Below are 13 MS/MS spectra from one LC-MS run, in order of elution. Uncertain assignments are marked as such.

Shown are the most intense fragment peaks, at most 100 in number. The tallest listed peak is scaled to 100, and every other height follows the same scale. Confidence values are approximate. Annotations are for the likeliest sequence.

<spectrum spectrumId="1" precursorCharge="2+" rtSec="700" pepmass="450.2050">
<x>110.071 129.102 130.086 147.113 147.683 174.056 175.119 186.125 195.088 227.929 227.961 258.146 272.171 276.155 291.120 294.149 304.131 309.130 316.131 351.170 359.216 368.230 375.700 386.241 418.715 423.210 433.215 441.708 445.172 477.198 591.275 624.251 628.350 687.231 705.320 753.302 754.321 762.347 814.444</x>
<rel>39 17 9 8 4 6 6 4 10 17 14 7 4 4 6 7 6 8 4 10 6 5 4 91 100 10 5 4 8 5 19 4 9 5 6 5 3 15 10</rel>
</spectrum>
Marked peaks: 147.113 -> y1 +K, 276.155 -> y2 +E, 591.275 -> y4 +PW[+31.9898], 705.320 -> y5 +N, 762.347 -> y6 +G, 195.088 -> b2 +HG, 309.130 -> b3 +N, 624.251 -> b5 +PW[+31.9898], 753.302 -> b6 +E, 129.102 -> y1-H2O, 130.086 -> y1-NH3, 258.146 -> y2-H2O, 477.198 -> y3-NH3, 291.120 -> b3-H2O, 445.172 -> int PW[+31.9898]E, 110.071 -> immonium H
Plausible peptides:
#1 HGNPW[+31.9898]EK (probable)
Chemical formula: C39H54N12O13
Calculated mass: 898.3933 Da

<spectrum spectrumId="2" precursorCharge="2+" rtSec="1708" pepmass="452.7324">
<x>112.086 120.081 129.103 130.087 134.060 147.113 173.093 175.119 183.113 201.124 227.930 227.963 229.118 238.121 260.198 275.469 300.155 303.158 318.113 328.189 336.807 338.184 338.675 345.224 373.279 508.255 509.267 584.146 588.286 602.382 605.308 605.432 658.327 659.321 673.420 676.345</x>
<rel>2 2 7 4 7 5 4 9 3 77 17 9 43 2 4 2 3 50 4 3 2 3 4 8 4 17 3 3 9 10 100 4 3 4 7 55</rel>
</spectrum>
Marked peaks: 175.119 -> y1 +R, 345.224 -> y3 +GI, 508.255 -> y4 +M[+31.9898], 605.308 -> y5 +P, 303.158 -> y5++, 676.345 -> y6 +A, 338.675 -> y6++, 229.118 -> b2 +DL, 300.155 -> b3 +A, 588.286 -> y5-NH3, 659.321 -> y6-NH3, 201.124 -> a2, 318.113 -> int PM[+31.9898]G, 112.086 -> immonium R-NH3
Plausible peptides:
#1 DLAPM[+31.9898]GIR (probable)
Chemical formula: C37H65N11O13S
Calculated mass: 903.4484 Da
From protein: 3-hydroxyacyl-CoA dehydrogenase type-2 (Hsd17b10, G5BAY5)
Residues: 185-192
Protein's organism: Heterocephalus glaber

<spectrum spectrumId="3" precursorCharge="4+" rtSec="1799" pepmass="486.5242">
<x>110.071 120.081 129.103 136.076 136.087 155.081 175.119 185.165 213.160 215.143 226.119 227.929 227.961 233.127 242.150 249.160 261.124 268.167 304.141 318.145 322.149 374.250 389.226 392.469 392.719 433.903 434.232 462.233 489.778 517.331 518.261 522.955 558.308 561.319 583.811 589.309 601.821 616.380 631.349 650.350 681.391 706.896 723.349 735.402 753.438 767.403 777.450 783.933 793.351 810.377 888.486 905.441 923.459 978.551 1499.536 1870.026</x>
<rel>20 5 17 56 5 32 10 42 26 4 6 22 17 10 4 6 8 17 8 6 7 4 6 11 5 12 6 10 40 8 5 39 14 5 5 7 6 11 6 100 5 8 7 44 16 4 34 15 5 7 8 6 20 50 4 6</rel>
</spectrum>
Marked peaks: 175.119 -> y1 +R, 374.250 -> y3 +AK, 616.380 -> y5 +EL, 753.438 -> y6 +H, 978.551 -> y8 +PQ, 489.778 -> y8++, 558.308 -> y9++ +H, 601.821 -> y10++ +S, 650.350 -> y11++ +P, 433.903 -> y11+++, 706.896 -> y12++ +L, 735.402 -> y13++ +G, 783.933 -> y14++ +P, 522.955 -> y14+++, 392.469 -> y14++++, 213.160 -> b2 +VL, 185.165 -> a2, 155.081 -> int PG, 226.119 -> int PQ, 233.127 -> int YP-CO, 261.124 -> int YP, 268.167 -> int PGL, 304.141 -> int PSH-H2O, 318.145 -> int YPG, 322.149 -> int PSH, 589.309 -> int PGLPSH, 110.071 -> immonium H, 136.076 -> immonium Y, 392.719 -> y14++++ 13C
Plausible peptides:
#1 VLYPGLPSHPQHELAKR selected as M+1 (secure)
Chemical formula: C89H140N26O23
Calculated mass: 1941.0585 Da

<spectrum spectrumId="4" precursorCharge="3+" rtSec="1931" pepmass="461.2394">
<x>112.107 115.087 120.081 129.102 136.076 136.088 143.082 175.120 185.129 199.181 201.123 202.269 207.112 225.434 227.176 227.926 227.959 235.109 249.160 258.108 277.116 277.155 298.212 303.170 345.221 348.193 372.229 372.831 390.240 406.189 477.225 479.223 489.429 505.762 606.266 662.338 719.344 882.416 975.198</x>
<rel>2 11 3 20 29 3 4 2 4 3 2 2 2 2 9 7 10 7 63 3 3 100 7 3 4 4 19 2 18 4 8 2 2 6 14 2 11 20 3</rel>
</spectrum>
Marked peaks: 175.120 -> y1 +R, 406.189 -> y3 +C[+57.0215]A, 477.225 -> y4 +A, 606.266 -> y5 +E, 719.344 -> y6 +I, 882.416 -> y7 +Y, 505.762 -> y8++ +K, 143.082 -> b2 +AA, 258.108 -> b3 +D, 115.087 -> a2, 136.076 -> immonium Y
Plausible peptides:
#1 AADLKYIEAC[+57.0215]AR selected as M+1 (secure)
Chemical formula: C59H97N17O19S
Calculated mass: 1379.6867 Da

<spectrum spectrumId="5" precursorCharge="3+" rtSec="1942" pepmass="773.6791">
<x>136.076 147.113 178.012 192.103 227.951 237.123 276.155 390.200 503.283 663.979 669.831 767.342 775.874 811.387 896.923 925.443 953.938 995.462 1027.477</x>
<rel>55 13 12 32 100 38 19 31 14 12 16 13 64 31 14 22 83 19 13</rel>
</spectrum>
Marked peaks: 147.113 -> y1 +K, 276.155 -> y2 +E, 390.200 -> y3 +N, 503.283 -> y4 +L, 669.831 -> y10++, 775.874 -> y12++ +PD, 811.387 -> y13++ +A, 896.923 -> y15++ +GN, 925.443 -> y16++ +G, 953.938 -> y17++ +G, 237.123 -> a2, 767.342 -> precursor-H2O+++, 136.076 -> immonium Y
Plausible peptides:
#1 YTM[+15.9949]GGGNAPDYDRSQWLNEK selected as M+1 (secure)
Chemical formula: C99H144N28O35S
Calculated mass: 2317.0070 Da
From protein: Glutathione S-transferase (LOC101705794, A0AAX6PK27)
Residues: 33-52
Protein's organism: Heterocephalus glaber

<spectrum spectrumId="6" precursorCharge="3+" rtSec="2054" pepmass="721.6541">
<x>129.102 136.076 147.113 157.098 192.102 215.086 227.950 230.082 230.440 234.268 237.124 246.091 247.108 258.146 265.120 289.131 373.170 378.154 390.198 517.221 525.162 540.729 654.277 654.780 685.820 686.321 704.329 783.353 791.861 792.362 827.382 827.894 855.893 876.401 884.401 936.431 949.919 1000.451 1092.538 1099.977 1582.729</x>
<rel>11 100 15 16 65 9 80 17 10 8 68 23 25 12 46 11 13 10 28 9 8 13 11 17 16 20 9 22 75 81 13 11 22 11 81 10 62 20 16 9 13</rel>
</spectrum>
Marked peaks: 147.113 -> y1 +K, 390.198 -> y3 +NE, 936.431 -> y7, 1092.538 -> y8 +R, 685.820 -> y10++ +YD, 1582.729 -> y12 +PD, 791.861 -> y12++, 827.382 -> y13++ +A, 855.893 -> y14++ +G, 884.401 -> y15++ +G, 949.919 -> y16++ +M, 1000.451 -> y17++ +T, 265.120 -> b2 +YT, 129.102 -> y1-H2O, 258.146 -> y2-H2O, 373.170 -> y3-NH3, 704.329 -> y5-NH3, 783.353 -> y12-NH3++, 247.108 -> b2-H2O, 378.154 -> b3-H2O, 237.124 -> a2, 246.091 -> int MGG, 136.076 -> immonium Y, 686.321 -> y10++ 13C, 792.362 -> y12++ 13C
Plausible peptides:
#1 YTMGGAPDYDRSQW[+31.9898]LNEK (probable)
Chemical formula: C93H135N25O33S
Calculated mass: 2161.9375 Da
From protein: Glutathione S-transferase (LOC101705794, G5BQX2)
Residues: 33-50
Protein's organism: Heterocephalus glaber

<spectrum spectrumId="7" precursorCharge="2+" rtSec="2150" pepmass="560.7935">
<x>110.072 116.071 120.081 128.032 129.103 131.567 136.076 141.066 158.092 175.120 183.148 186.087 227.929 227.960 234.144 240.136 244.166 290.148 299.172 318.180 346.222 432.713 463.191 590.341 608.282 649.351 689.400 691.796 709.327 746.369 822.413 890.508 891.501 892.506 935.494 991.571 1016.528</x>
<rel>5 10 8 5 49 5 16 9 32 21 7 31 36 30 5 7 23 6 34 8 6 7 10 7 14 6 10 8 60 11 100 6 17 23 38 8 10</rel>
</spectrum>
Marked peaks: 175.120 -> y1 +R, 290.148 -> y2 +D, 608.282 -> y4 +QW[+3.9949], 709.327 -> y5 +T, 822.413 -> y6 +L, 935.494 -> y7 +I, 186.087 -> b2 +NA, 299.172 -> b3 +I, 463.191 -> y3-NH3, 158.092 -> a2
Plausible peptides:
#1 NAILTQW[+3.9949]DR (probable)
Chemical formula: C48H77N15O16
Calculated mass: 1119.5673 Da

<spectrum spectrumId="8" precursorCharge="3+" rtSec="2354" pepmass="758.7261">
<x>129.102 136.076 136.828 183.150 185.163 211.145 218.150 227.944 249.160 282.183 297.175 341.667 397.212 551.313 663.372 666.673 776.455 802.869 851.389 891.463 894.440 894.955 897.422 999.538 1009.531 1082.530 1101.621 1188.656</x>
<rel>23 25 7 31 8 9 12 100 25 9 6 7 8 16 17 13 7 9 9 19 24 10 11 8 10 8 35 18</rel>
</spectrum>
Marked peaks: 218.150 -> y2 +AK, 663.372 -> y6, 776.455 -> y7 +I, 1101.621 -> y10 +PID, 551.313 -> y10++, 1188.656 -> y11 +S, 894.440 -> y17++, 129.102 -> y1-H2O, 249.160 -> a2, 183.150 -> int PI-CO, 211.145 -> int PI, 282.183 -> int PIA, 397.212 -> int PIAN[+0.9840], 136.076 -> immonium Y
Plausible peptides:
#1 LYPIAN[+0.9840]GNNQSPIDIKTSEAK (favoured)
#2 LYPIANGN[+0.9840]NQSPIDIKTSEAK (outside chance)
#3 LYPIANGNN[+0.9840]QSPIDIKTSEAK (outside chance)
From protein: Carbonic anhydrase (Ca1, A0AAX6ST34)
Residues: 36-56
Protein's organism: Heterocephalus glaber

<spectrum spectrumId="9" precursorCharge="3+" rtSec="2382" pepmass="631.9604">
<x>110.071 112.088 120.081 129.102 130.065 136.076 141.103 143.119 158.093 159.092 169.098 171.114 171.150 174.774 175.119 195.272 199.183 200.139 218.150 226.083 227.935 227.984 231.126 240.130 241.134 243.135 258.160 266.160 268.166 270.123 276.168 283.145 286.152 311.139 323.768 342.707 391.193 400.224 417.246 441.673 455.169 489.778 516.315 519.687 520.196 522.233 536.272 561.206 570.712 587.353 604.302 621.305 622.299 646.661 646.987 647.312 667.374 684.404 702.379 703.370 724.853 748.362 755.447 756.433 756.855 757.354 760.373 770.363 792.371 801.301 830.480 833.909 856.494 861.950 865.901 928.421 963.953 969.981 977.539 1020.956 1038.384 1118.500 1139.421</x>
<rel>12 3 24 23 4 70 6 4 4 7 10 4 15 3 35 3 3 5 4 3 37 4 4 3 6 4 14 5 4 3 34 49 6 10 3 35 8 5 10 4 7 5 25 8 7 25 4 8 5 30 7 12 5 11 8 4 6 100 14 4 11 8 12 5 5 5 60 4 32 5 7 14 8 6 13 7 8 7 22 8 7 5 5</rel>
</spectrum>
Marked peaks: 175.119 -> y1 +R, 417.246 -> y3 +LE, 516.315 -> y4 +V, 587.353 -> y5 +A, 684.404 -> y6 +P, 342.707 -> y6++, 755.447 -> y7 +A, 856.494 -> y8 +T, 604.302 -> y11++ +AE[+21.9819]E, 756.855 -> y14++ +GTM[+15.9949], 792.371 -> y15++ +A, 865.901 -> y16++ +F, 311.139 -> b2 +YF, 1038.384 -> b9, 1139.421 -> b10 +T, 158.093 -> y1-NH3, 286.152 -> y2-H2O, 400.224 -> y3-NH3, 667.374 -> y6-NH3, 724.853 -> y14-CH4SO++, 760.373 -> y15-CH4SO++, 833.909 -> y16-CH4SO++, 522.233 -> b5-H2O, 283.145 -> a2, 141.103 -> int AP-CO, 143.119 -> int AV-CO, 169.098 -> int AP, 171.114 -> int AV, 243.135 -> int LE, 268.166 -> int PAV, 112.088 -> immonium R-NH3, 120.081 -> immonium F, 136.076 -> immonium Y, 757.354 -> y14++ 13C
Plausible peptides:
#1 YFAGTM[+15.9949]AEETAPAVLER and a sodium ion in place of a proton (+21.982 Da), position not fixed by the fragments (probable)

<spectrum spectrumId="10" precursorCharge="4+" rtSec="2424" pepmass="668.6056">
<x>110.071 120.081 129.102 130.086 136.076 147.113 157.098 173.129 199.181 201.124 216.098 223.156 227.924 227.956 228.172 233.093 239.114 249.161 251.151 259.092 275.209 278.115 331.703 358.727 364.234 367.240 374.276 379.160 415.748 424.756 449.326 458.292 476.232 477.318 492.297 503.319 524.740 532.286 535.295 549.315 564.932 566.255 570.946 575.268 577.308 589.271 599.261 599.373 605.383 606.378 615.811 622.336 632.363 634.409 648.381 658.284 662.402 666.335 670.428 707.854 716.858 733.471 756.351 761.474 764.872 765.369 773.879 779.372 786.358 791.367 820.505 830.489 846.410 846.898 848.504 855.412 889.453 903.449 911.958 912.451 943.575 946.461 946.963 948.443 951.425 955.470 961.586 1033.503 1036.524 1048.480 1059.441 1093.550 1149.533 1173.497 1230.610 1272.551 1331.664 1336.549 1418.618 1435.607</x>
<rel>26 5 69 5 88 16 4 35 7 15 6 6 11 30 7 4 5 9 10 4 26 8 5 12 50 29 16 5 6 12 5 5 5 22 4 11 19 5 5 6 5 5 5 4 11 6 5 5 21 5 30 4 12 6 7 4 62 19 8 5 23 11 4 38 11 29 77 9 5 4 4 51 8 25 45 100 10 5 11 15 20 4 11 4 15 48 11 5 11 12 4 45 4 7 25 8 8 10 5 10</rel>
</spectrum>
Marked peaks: 147.113 -> y1 +K, 275.209 -> y2 +K, 374.276 -> y3 +V, 503.319 -> y4 +E, 632.363 -> y5 +E, 889.453 -> y7 +QE, 1036.524 -> y8 +F, 1093.550 -> y9 +G, 1230.610 -> y10 +H, 615.811 -> y10++, 1331.664 -> y11 +T, 666.335 -> y11++, 716.858 -> y12++ +T, 773.879 -> y13++ +N, 855.412 -> y14++ +Y, 911.958 -> y15++ +L, 955.470 -> y16++ +S, 1033.503 -> y18++ +GV, 364.234 -> b3 +LLH, 477.318 -> b4 +I, 605.383 -> b5 +Q, 662.402 -> b6 +G, 331.703 -> b6++, 761.474 -> b7 +V, 848.504 -> b8 +S, 424.756 -> b8++, 961.586 -> b9 +L, 129.102 -> y1-H2O, 130.086 -> y1-NH3, 707.854 -> y12-H2O++, 764.872 -> y13-H2O++, 765.369 -> y13-NH3++, 846.410 -> y14-H2O++, 846.898 -> y14-NH3++, 903.449 -> y15-NH3++, 946.461 -> y16-H2O++, 946.963 -> y16-NH3++, 830.489 -> b8-H2O, 415.748 -> b8-H2O++, 943.575 -> b9-H2O, 199.181 -> a2, 449.326 -> a4, 634.409 -> a6, 733.471 -> a7, 820.505 -> a8, 157.098 -> int GV, 173.129 -> int SL-CO, 201.124 -> int SL, 216.098 -> int NT, 223.156 -> int LH-CO, 228.172 -> int VK, 239.114 -> int TH, 251.151 -> int LH, 259.092 -> int EE, 278.115 -> int YN, 379.160 -> int YNT, 492.297 -> int LHIQ, 110.071 -> immonium H, 120.081 -> immonium F, 136.076 -> immonium Y
Plausible peptides:
#1 LLHIQGVSLYNTTHGFQEEEVKK selected as M+1 (secure)
Chemical formula: C120H188N32O37
Calculated mass: 2669.3813 Da

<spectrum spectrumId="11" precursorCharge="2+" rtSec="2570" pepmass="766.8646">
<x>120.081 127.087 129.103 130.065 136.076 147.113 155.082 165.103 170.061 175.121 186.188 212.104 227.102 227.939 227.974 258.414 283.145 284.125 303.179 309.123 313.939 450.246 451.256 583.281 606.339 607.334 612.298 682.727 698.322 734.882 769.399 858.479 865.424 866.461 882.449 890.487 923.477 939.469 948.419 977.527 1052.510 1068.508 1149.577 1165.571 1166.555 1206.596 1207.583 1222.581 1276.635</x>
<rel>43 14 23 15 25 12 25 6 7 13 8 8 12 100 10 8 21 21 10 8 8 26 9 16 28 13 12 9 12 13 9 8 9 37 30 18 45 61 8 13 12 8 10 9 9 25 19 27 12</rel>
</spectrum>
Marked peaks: 175.121 -> y1 +R, 303.179 -> y3 +AG, 450.246 -> y4 +F, 606.339 -> y6 +GV, 769.399 -> y7 +Y, 882.449 -> y8 +P[+15.9949], 939.469 -> y9 +G, 1068.508 -> y10 +E, 1165.571 -> y11 +P, 583.281 -> y11++, 1222.581 -> y12 +G, 865.424 -> y8-NH3, 283.145 -> a2, 284.125 -> int GPE, 120.081 -> immonium F, 136.076 -> immonium Y
Plausible peptides:
#1 FYGPEGP[+15.9949]YGVFAGR (favoured)
#2 FYGP[+15.9949]EGPYGVFAGR (outside chance)

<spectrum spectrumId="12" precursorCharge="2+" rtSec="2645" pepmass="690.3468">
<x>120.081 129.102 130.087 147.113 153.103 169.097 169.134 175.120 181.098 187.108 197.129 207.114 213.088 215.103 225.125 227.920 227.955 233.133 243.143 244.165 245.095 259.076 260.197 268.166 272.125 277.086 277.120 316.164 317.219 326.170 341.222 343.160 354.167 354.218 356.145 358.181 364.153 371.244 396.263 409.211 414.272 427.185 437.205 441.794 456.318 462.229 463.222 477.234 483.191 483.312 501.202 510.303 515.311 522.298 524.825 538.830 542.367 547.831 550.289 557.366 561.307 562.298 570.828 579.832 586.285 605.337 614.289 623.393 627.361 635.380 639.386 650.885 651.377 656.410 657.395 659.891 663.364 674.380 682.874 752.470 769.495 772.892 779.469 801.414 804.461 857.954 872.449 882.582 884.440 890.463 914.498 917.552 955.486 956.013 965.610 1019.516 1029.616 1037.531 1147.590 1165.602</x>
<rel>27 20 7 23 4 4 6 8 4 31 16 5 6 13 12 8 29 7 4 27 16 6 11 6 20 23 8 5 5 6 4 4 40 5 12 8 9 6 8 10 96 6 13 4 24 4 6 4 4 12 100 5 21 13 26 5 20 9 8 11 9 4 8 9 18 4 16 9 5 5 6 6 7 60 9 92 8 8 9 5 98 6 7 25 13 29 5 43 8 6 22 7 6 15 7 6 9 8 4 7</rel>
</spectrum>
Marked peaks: 147.113 -> y1 +K, 260.197 -> y2 +L, 456.318 -> y4 +PV, 557.366 -> y5 +T, 890.463 -> y7 +DW[+31.9898], 1037.531 -> y8 +F, 215.103 -> b2 +DV, 272.125 -> b3 +G, 343.160 -> b4 +A, 129.102 -> y1-H2O, 130.087 -> y1-NH3, 872.449 -> y7-H2O, 1019.516 -> y8-H2O, 187.108 -> a2, 120.081 -> immonium F
Plausible peptides:
#1 DVGAFDW[+31.9898]TPVLK (uncertain)

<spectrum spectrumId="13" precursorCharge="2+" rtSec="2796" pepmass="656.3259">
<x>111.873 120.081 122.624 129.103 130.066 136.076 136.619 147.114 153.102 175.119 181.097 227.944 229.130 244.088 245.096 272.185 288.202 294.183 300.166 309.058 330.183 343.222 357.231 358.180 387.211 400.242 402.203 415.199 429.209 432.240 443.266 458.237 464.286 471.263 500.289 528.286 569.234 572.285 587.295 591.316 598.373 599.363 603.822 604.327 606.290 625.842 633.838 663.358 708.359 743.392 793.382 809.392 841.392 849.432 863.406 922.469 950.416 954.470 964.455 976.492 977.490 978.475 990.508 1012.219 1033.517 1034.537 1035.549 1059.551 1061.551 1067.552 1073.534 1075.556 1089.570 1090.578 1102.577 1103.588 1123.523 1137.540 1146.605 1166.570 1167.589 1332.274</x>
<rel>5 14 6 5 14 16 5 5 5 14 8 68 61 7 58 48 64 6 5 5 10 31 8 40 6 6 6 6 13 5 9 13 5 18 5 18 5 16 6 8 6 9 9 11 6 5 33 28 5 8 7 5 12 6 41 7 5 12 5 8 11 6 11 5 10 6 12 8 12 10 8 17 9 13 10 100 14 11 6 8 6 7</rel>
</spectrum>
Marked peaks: 175.119 -> y1 +R, 288.202 -> y2 +L, 841.392 -> y6, 954.470 -> y7 +L, 1067.552 -> y8 +I, 245.096 -> b2 +PM[+15.9949], 358.180 -> b3 +I, 471.263 -> b4 +L, 528.286 -> b5 +G, 1137.540 -> b9, 181.097 -> b2-CH4SO, 294.183 -> b3-CH4SO, 464.286 -> b5-CH4SO, 1073.534 -> b9-CH4SO, 330.183 -> a3, 443.266 -> a4, 500.289 -> a5, 136.076 -> immonium Y
Plausible peptides:
#1 PM[+15.9949]ILGYW[+31.9898]DLR (favoured)

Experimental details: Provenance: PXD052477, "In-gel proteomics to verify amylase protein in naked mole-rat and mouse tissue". The study's record names Mus musculus and Heterocephalus glaber. Recorded for this sample: extract: in-gel tryptic digest. Proteins were proteolysed with trypsin. For these measurements the instrument was Orbitrap Exploris 480 and fragmentation was done by HCD.